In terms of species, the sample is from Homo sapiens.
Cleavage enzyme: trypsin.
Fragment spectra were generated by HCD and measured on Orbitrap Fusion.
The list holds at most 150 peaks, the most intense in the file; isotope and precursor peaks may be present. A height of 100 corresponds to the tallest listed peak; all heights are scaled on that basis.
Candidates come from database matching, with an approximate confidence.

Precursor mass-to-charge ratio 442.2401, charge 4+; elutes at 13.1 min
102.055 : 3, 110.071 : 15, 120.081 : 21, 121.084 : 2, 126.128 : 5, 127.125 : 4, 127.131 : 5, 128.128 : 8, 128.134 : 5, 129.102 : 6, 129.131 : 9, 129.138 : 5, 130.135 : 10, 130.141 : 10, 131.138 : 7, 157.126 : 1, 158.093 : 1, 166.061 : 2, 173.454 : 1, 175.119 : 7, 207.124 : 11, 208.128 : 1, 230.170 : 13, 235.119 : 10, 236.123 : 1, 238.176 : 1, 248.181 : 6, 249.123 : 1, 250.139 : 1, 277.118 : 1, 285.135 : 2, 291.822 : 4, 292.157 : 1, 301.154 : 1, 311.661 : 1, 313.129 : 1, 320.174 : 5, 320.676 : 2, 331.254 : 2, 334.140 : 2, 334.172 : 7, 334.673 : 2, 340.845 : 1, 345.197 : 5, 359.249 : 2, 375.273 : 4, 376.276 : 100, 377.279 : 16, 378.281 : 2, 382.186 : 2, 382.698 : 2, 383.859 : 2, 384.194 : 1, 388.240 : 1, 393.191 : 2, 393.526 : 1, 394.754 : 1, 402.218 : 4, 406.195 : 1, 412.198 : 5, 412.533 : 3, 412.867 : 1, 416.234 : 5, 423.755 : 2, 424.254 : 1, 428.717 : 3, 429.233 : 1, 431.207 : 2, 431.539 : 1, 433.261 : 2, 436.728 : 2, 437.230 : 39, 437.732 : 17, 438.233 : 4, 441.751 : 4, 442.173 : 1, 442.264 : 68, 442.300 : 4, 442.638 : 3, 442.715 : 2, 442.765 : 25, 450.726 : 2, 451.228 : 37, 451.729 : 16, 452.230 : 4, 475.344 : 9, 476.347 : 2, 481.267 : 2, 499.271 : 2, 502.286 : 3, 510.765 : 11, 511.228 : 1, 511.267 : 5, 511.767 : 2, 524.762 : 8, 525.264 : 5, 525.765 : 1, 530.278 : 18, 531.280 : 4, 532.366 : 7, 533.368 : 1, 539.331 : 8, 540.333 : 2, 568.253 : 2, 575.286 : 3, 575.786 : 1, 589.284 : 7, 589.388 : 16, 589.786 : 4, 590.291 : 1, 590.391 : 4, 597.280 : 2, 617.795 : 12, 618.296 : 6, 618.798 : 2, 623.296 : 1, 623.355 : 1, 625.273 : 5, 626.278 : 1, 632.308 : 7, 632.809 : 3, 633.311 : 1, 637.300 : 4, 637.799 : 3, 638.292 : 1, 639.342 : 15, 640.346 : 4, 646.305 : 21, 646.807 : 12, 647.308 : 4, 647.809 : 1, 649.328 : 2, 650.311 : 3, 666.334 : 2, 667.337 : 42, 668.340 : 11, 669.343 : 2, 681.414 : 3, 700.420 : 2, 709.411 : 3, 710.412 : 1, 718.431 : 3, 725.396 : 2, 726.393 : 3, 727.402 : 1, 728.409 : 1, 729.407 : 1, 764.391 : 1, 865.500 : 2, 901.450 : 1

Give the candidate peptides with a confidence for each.
[TMT6plex]-GENHPHFEGGVK[TMT6plex] (99%)

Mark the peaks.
[(376.276, "y1"), (475.344, "y2"), (238.176, "y2++"), (532.366, "y3"), (589.388, "y4"), (718.431, "y5"), (865.500, "y6"), (416.234, "b2"), (530.278, "b3"), (667.337, "b4"), (334.172, "b4++"), (764.391, "b5"), (382.698, "b5++"), (901.450, "b6"), (451.228, "b6++"), (301.154, "b6+++"), (524.762, "b7++"), (589.284, "b8++"), (393.191, "b8+++"), (617.795, "b9++"), (412.198, "b9+++"), (646.305, "b10++"), (431.207, "b10+++"), (359.249, "y1-NH3"), (700.420, "y5-H2O"), (649.328, "b4-H2O"), (650.311, "b4-NH3"), (637.300, "b10-H2O++"), (388.240, "a2"), (502.286, "a3"), (639.342, "a4"), (207.124, "int(HP-CO)"), (235.119, "int(HP)"), (249.123, "int(FE-CO)"), (277.118, "int(FE)"), (285.135, "int(HF)"), (334.140, "int(FEG)"), (382.186, "int(PHF)"), (511.228, "int(PHFE)"), (568.253, "int(PHFEG)"), (625.273, "int(PHFEGG)"), (102.055, "imm(E)"), (110.071, "imm(H)"), (120.081, "imm(F)"), (230.170, "tag ion"), (126.128, "reporter ion"), (127.125, "reporter ion"), (127.131, "reporter ion"), (128.128, "reporter ion"), (128.134, "reporter ion"), (129.131, "reporter ion"), (129.138, "reporter ion"), (130.135, "reporter ion"), (130.141, "reporter ion"), (131.138, "reporter ion"), (121.084, "imm(F) M+1"), (208.128, "int(HP-CO) M+1"), (236.123, "int(HP) M+1"), (334.673, "b4++ M+1"), (377.279, "y1 M+1"), (378.281, "y1 M+2"), (393.526, "b8+++ M+1"), (412.533, "b9+++ M+1"), (412.867, "b9+++ M+2"), (431.539, "b10+++ M+1"), (451.729, "b6++ M+1"), (452.230, "b6++ M+2"), (476.347, "y2 M+1"), (525.264, "b7++ M+1"), (525.765, "b7++ M+2"), (531.280, "b3 M+1"), (533.368, "y3 M+1"), (589.786, "b8++ M+1"), (590.291, "b8++ M+2"), (590.391, "y4 M+1"), (618.296, "b9++ M+1"), (618.798, "b9++ M+2"), (626.278, "int(PHFEGG) M+1"), (637.799, "b10-H2O++ M+1"), (640.346, "a4 M+1"), (646.807, "b10++ M+1"), (647.308, "b10++ M+2"), (647.809, "b10++ M+3"), (668.340, "b4 M+1"), (669.343, "b4 M+2")]

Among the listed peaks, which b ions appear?
b2, b3, b4, b5, b6, b7, b8, b9 and b10.

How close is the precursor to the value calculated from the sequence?
The calculated m/z comes out at 442.2401, for an error of 0.0 ppm.

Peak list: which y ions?
y1, y2, y3, y4, y5 and y6.

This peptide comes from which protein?
Tetratricopeptide repeat protein 39A (TTC39A, Q5SRH9), residues 213 to 224.